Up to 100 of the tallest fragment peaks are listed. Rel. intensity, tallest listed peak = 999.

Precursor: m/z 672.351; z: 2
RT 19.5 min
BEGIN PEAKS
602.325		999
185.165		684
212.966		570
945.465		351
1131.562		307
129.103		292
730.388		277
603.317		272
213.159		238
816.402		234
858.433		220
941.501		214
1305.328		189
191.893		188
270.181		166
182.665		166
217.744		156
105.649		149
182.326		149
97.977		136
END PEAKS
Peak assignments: y6 at 602.325, y7 +Q at 730.388, y8 +Q at 858.433, y9 +S at 945.465, b2 +VL at 213.159, b3 +G at 270.181, a2 at 185.165
Sequence: VLGESQQPSTAAR
Match confidence: near certain
Modified residues: none
Backbone bonds with an ion: 6 of 12
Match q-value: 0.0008
Species: Bos taurus
Neutral mass: 1342.687 Da
Order not fixed by the main ion series: V1-L2, P8-R13

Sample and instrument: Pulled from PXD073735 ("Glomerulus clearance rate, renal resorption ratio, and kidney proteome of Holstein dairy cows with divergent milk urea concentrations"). Sample: Bos taurus. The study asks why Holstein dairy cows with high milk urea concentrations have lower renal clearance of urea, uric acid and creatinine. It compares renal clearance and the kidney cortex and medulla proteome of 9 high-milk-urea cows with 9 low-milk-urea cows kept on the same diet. The proteins underwent trypsin digestion. Instrument: Q Exactive HF.